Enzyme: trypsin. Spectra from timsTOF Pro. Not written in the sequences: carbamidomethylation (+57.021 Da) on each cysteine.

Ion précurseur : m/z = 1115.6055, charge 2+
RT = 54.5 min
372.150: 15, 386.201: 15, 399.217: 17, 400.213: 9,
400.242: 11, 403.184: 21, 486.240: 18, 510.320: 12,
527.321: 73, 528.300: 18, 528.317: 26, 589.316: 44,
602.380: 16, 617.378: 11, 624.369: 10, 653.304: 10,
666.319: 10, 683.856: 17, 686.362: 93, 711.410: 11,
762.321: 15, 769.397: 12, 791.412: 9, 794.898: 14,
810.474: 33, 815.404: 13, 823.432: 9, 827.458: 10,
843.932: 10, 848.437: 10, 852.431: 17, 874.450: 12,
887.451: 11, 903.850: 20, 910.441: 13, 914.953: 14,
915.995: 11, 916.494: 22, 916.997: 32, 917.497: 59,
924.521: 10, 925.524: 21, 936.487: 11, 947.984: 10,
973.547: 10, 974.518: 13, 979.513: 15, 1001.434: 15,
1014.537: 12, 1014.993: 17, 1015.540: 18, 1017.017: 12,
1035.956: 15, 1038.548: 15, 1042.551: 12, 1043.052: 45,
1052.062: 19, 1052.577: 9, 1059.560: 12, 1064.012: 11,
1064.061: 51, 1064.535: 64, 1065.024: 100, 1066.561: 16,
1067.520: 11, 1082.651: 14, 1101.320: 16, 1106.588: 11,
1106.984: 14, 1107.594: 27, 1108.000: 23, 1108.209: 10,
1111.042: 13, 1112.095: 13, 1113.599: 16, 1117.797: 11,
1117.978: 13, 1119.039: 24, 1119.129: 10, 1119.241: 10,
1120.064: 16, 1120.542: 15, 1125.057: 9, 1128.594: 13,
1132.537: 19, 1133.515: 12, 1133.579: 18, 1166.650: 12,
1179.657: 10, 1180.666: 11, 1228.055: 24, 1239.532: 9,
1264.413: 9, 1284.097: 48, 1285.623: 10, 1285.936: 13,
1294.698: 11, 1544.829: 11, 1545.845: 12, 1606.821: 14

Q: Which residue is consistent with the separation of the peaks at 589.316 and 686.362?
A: A gap of 97.046 fits proline (P), residue mass 97.053.

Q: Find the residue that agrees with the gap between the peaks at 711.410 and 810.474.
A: It works out to 99.064, which fits valine (V) (residue mass 99.068).

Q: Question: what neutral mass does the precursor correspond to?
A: That works out to 2229.196 Da: (m/z − 1.00728) × 2.

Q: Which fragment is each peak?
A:
* 386.20 = y3-NH3
* 399.22 = b4
* 527.32 = b5
* 589.32 = y4
* 624.37 = b6
* 686.36 = y5
* 711.41 = b7
* 810.47 = b8
* 823.43 = y6
* 843.93 = y14-NH3++
* 852.43 = y14++
* 916.49 = y15++
* 917.00 = y15++ M+1
* 917.50 = y15++ M+2
* 924.52 = b9
* 936.49 = y7
* 1042.55 = b18++
* 1052.58 = b10
* 1106.59 = parent-H2O++
* 1294.70 = b12
* 1544.83 = b14
* 1545.85 = b14 M+1
* 1606.82 = y13

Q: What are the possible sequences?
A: LGLDKPSVNQIELHPWQQK
ID confidence: very strong

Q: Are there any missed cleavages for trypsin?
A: Zero.